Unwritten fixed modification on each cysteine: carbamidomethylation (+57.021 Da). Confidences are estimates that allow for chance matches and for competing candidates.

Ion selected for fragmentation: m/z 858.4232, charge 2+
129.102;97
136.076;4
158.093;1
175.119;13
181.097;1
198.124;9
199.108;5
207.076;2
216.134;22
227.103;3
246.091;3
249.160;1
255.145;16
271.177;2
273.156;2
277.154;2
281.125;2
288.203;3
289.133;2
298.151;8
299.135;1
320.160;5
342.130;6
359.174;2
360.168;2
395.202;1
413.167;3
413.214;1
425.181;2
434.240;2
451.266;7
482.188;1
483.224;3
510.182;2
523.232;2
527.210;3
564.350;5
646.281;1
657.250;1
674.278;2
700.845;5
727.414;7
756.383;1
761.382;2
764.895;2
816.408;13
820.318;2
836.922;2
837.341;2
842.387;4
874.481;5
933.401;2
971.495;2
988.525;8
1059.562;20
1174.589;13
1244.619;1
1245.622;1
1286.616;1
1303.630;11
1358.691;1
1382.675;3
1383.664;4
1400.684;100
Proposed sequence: (carb)-GSKPEDANFYLYLR - near certain, 99%
PTMs: carbamylation on the N-terminus
Theoretical neutral mass: 1714.8315 Da
Bond coverage: 12 of 13
Organism: Homo sapiens
Residues the ladder does not order: G1-S2
Ions assigned:
y1 +R: 175.119
y2 +L: 288.203
y3 +Y: 451.266
y4 +L: 564.350
y5 +Y: 727.414
y6 +F: 874.481
y7 +N: 988.525
y8 +A: 1059.562
y9 +D: 1174.589
y10 +E: 1303.630
y11 +P: 1400.684
y11^2+: 700.845
y12^2+ +K: 764.895
b4: 413.214
y1-NH3: 158.093
y2-NH3: 271.177
y3-NH3: 434.240
y7-NH3: 971.495
y10-NH3: 1286.616
y11-H2O: 1382.675
y11-NH3: 1383.664
y12-NH3^2+: 756.383
b3-H2O: 298.151
b3-NH3: 299.135
b4-H2O: 395.202
int(SK-H2O): 198.124
int(PE-CO): 199.108
int(SK): 216.134
int(PE): 227.103
int(YL-CO): 249.160
int(YL): 277.154
int(PED): 342.130
int(PEDA): 413.167
int(NFY): 425.181
int(PEDAN): 527.210
int(PEDANF): 674.278
Imm-Y: 136.076

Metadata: Sample species: Homo sapiens. Experimental condition: clinical group: histologically normal; time: adult; material: CD4+ T cells; extract: basic reversed-phase peptide fractionation; method: basic reversed-phase fractionation, LTQ Orbitrap Elite; fraction: 12. The proteins underwent trypsin digestion. Acquired with HCD fragmentation.